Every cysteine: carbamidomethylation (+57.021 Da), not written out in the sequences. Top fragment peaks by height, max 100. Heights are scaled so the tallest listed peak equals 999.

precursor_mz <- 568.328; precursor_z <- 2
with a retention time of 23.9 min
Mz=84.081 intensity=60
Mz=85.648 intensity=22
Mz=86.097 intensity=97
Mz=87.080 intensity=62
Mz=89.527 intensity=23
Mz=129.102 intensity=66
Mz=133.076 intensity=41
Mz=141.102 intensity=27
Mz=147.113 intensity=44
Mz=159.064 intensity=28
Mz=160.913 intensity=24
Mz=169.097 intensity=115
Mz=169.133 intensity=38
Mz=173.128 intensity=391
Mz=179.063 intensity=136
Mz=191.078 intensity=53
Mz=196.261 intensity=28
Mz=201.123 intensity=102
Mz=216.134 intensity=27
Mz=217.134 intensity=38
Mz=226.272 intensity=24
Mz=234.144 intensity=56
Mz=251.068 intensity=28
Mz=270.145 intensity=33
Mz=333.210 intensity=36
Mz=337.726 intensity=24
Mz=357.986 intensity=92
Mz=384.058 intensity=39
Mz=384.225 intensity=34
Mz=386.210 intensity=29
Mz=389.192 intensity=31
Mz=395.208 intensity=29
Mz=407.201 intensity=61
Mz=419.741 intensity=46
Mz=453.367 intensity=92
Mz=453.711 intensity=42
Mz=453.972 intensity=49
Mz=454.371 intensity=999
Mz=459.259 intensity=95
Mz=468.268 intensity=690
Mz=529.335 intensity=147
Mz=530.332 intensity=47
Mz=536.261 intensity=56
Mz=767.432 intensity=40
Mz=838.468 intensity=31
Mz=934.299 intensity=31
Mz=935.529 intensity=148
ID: SLPATHPVVSK
Conf.: 0.99
Runners-up: none
Modifications: none | Monoisotopic mass: 1134.6397 Da | Share of listed intensity explained: 53% | Backbone bonds with an ion: 7 of 10 | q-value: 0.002 | Observed mass: 1134.641 Da | Peptide ends: one end was not made by the enzyme | Residues the ladder does not order: S1-L2, T5-H6, P7-V8
Labelled peaks: y1 (147.113), y2 (234.144), y3 (333.210), y5 (529.335), y7 (767.432), y7++ (384.225), y8 (838.468), y8++ (419.741), y9 (935.529), y9++ (468.268), b2 (201.123), y1-H2O (129.102), y2-H2O (216.134), y9-H2O++ (459.259), a2 (173.128), int PA-CO (141.102), int PA (169.097), int PAT (270.145), int PATH (407.201), imm. K-NH3 (84.081), imm. L/I (86.097)

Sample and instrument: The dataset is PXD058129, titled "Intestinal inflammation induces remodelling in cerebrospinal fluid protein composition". The sample was sourced from Mus musculus. Digestion of the proteins employed trypsin. These spectra were measured on Q Exactive.